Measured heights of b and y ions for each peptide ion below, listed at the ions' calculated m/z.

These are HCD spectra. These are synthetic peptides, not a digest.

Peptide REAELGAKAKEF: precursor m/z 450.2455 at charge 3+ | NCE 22
(432.253;100) y8(2+)
(486.231;98) b4
(592.325;64) b11(2+)
(527.804;33) b10(2+)
(166.086;32) y1
(375.711;20) y7(2+)
(727.373;19) b7
(656.336;16) b6
(494.261;16) y4
(750.414;14) y7
(622.356;11) y5
(599.315;10) b5
(463.756;8) b9(2+)
(347.200;7) y6(2+)
(311.682;6) y5(2+)
(357.188;5) b3
(693.393;5) y6
(328.672;3) b6(2+)
(295.129;3) y2
(300.161;3) b5(2+)
(243.619;3) b4(2+)
(423.224;2) y3

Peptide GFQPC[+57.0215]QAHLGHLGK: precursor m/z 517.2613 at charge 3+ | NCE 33
(609.314;100) y11(2+)
(560.788;22) y10(2+)
(205.097;21) b2
(204.134;20) y2
(511.299;18) y5
(317.218;16) y3
(761.442;14) y7
(832.479;13) y8
(624.383;13) y6
(960.537;8) y9
(147.113;7) y1
(333.156;7) b3
(1120.568;5) y10
(416.743;5) y8(2+)
(454.277;5) y4
(480.772;4) y9(2+)
(381.224;3) y7(2+)

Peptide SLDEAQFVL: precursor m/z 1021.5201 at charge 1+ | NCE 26
(791.357;100) b7
(890.425;57) b8
(644.289;51) b6
(516.230;34) b5
(445.193;19) b4
(506.297;17) y4
(316.150;9) b3
(201.123;3) b2
(577.334;3) y5
(378.239;3) y3
(231.170;2) y2

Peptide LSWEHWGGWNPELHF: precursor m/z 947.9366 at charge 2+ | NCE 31
(303.145;100) y2
(642.325;41) y5
(1253.549;31) b10
(653.304;27) b5
(1056.490;26) y9
(839.383;21) b6
(1242.569;20) y10
(416.229;20) y3
(1479.644;12) b12
(690.318;12) y11(2+)
(1592.728;10) b13
(891.395;10) y14(2+)
(1139.506;10) b9
(896.405;9) b7
(1379.628;9) y11
(756.367;8) y6
(953.426;8) b8
(627.278;5) b10(2+)
(740.326;5) b12(2+)
(999.468;5) y8
(516.245;5) b4
(865.397;4) b14(2+)
(847.879;4) y13(2+)
(545.272;3) y4
(387.203;3) b3
(675.804;3) b11(2+)
(201.123;3) b2
(942.447;3) y7
(1508.671;2) y12
(1350.601;2) b11
(796.868;1) b13(2+)
(754.839;1) y12(2+)
(621.788;1) y10(2+)
(166.086;1) y1
(570.257;1) b9(2+)

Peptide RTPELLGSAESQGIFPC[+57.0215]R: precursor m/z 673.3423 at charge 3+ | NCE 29
(749.376;100) y6
(579.271;92) y4
(432.202;90) y3
(663.836;67) b13(2+)
(175.119;35) y1
(1054.553;30) b10
(710.420;30) b6
(877.435;30) y7
(597.336;29) b5
(964.467;27) y8
(692.355;25) y5
(925.510;23) b9
(854.473;20) b8
(1093.510;16) y9
(635.325;15) b12(2+)
(571.296;12) b11(2+)
(1141.585;12) b11
(1326.665;12) b13
(290.139;10) y4(2+)
(767.441;10) b7
(427.740;8) b8(2+)
(832.409;8) y15(2+)
(793.912;8) b15(2+)
(463.259;8) b9(2+)
(355.713;7) b6(2+)
(484.251;7) b4
(880.935;7) y16(2+)